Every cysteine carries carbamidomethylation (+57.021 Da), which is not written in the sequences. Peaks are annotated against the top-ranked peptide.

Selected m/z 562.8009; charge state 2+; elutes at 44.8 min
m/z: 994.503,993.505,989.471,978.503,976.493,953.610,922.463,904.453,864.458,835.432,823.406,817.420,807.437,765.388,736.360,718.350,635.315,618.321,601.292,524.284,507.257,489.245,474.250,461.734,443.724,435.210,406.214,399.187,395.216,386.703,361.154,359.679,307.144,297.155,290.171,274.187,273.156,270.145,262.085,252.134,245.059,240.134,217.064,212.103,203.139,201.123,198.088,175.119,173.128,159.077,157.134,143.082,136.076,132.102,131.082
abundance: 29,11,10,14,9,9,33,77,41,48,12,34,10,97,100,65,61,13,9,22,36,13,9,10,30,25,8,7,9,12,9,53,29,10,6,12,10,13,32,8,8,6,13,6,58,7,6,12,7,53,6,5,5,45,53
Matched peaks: 132.102 [y1]; 203.139 [y2]; 290.171 [y3]; 273.156 [b3]; 507.257 [b5]; 635.315 [b6]; 736.360 [b7]; 835.432 [b8]; 922.463 [b9]; 461.734 [b9++]; 993.505 [b10]; 489.245 [b5-H2O]; 718.350 [b7-H2O]; 359.679 [b7-H2O++]; 817.420 [b8-H2O]; 904.453 [b9-H2O]; 807.437 [a8]; 131.082 [internal-SA-CO]; 159.077 [internal-SA]; 173.128 [internal-TV-CO]; 201.123 [internal-TV]
Possible identities:
1. KGSSFQTVSAL | 99%
Modifications: none
Chemical formula: C49H81N13O17
Precursor error: -0.1 ppm
Explained intensity: 59%
Specificity: one end was not made by the enzyme

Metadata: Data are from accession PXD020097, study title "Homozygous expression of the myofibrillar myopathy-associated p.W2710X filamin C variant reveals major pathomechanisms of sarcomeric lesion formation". Taxonomy: Mus musculus. Conditions of this sample: material: soleus muscle fiber sarcoplasm, laser-microdissected; extract: tryptic digest. Protease: trypsin. Data acquired on Q Exactive.